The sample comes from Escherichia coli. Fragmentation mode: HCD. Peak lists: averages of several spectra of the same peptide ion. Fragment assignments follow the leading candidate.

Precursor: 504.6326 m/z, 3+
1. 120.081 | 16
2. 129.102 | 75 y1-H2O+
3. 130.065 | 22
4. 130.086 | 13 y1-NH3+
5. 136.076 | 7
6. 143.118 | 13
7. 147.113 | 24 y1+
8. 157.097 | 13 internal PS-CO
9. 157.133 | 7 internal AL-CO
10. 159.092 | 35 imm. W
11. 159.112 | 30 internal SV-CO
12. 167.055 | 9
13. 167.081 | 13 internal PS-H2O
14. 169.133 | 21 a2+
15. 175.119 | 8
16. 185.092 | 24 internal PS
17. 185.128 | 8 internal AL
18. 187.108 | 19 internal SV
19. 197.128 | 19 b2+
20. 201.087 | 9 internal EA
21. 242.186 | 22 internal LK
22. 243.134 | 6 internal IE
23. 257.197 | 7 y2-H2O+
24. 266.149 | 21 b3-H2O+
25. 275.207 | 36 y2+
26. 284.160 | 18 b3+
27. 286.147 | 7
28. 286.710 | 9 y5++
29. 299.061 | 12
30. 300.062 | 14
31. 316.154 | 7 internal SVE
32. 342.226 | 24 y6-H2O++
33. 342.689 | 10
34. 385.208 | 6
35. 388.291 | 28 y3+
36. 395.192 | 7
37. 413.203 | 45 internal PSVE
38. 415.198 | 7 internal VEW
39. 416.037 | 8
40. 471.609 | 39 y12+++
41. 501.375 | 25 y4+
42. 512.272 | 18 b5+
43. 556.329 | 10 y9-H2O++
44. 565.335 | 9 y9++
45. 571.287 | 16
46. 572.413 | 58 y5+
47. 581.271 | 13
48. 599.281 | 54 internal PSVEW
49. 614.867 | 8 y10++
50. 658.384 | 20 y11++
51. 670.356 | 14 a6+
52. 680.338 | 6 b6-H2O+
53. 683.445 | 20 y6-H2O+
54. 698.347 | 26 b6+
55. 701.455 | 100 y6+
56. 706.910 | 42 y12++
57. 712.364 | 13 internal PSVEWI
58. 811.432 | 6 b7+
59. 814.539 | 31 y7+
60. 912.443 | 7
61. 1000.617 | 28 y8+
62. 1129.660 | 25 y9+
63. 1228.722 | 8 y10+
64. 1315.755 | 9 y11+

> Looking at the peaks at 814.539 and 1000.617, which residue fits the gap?
They sit 186.078 apart, and that matches tryptophan (W) (residue mass 186.079).

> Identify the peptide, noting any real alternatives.
VPSVEWIEALLKK (confidence 0.99)